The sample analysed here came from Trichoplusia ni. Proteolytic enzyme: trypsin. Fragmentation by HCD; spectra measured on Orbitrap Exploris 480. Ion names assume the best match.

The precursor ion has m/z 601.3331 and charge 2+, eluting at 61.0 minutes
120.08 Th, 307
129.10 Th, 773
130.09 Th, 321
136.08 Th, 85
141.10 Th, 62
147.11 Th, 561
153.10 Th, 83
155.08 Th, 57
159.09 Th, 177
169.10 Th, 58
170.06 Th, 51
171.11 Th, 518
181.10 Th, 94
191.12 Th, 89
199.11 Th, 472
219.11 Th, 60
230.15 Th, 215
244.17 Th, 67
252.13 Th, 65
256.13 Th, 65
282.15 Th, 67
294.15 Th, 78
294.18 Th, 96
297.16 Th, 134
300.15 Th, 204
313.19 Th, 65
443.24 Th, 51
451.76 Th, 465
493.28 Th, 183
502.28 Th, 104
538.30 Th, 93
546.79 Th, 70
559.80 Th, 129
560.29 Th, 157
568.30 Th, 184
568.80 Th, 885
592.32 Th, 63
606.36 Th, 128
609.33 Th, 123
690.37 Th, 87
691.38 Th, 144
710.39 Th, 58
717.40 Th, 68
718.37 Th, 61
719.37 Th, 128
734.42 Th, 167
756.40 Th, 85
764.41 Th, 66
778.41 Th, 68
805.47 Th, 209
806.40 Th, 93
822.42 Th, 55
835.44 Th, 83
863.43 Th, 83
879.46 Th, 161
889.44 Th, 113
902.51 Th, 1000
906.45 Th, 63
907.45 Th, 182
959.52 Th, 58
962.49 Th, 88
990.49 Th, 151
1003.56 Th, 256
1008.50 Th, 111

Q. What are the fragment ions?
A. 147.11 is y1 | 294.18 is y2 | 493.28 is y4 | 606.36 is y5 | 734.42 is y6 | 902.51 is y8 | 451.76 is y8^2 | 1003.56 is y9 | 502.28 is y9^2 | 199.11 is b2 | 300.15 is b3 | 129.10 is y1-18 | 130.09 is y1-17 | 717.40 is y6-17 | 443.24 is y8-17^2 | 181.10 is b2-18 | 282.15 is b3-18 | 691.38 is b7-18 | 171.11 is a2 | 141.10 is PA-28 internal | 169.10 is PA internal | 191.12 is AF-28 internal | 219.11 is AF internal | 297.16 is PAQ internal | 313.19 is AQL internal | 538.30 is PAQLQ internal | 609.33 is PAQLQA internal | 120.08 is Imm-F

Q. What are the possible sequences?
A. TPTPAQLQAFK
How sure: 99%

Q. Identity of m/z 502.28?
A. What appears at m/z 502.28 is y9^2, namely the last 9 residues (TPAQLQAFK), charge 2+.

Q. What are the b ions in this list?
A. b2 and b3.